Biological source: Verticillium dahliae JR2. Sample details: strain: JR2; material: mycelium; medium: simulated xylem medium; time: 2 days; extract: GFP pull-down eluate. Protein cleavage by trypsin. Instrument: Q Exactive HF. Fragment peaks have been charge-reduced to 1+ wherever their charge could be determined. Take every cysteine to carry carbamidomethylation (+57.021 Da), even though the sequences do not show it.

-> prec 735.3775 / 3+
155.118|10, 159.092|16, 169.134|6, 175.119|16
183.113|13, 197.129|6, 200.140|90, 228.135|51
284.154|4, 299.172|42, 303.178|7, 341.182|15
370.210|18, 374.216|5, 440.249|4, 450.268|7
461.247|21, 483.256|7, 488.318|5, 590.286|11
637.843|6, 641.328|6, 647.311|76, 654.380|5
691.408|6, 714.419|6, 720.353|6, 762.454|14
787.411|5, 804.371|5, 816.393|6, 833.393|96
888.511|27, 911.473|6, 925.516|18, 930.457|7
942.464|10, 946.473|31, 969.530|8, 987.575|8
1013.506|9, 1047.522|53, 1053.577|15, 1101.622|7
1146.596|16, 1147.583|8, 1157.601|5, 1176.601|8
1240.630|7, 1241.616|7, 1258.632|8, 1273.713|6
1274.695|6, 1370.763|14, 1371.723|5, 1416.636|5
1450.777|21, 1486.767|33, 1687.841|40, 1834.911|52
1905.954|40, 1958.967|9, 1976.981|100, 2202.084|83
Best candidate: NIAAFGGSPDKVTIWGESAGAR, 99%
PTMs: none
Chemical formula: C97H150N28O31
Calculated monoisotopic mass: 2203.1022 Da
Intensity explained: 72%
Bonds covered: 18 of 21
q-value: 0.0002
Neutral mass: 2203.111 Da
Peak annotations: 159.092 [W immonium], 175.119 [y1], 200.140 [a2], 228.135 [b2], 299.172 [b3], 303.178 [y3], 341.182 [internal PDK], 370.210 [b4], 374.216 [y4], 440.249 [internal PDKV], 461.247 [y5], 590.286 [y6], 637.843 [y12++], 647.311 [y7], 654.380 [internal PDKVTI], 787.411 [y15++], 833.393 [y8], 942.464 [b19-H2O++], 946.473 [y9], 1047.522 [y10], 1146.596 [y11], 1157.601 [b12], 1240.630 [b13-H2O], 1241.616 [b13-NH3], 1258.632 [b13], 1274.695 [y12], 1371.723 [b14], 1486.767 [y14], 1687.841 [y17], 1834.911 [y18], 1905.954 [y19], 1958.967 [b20], 1976.981 [y20]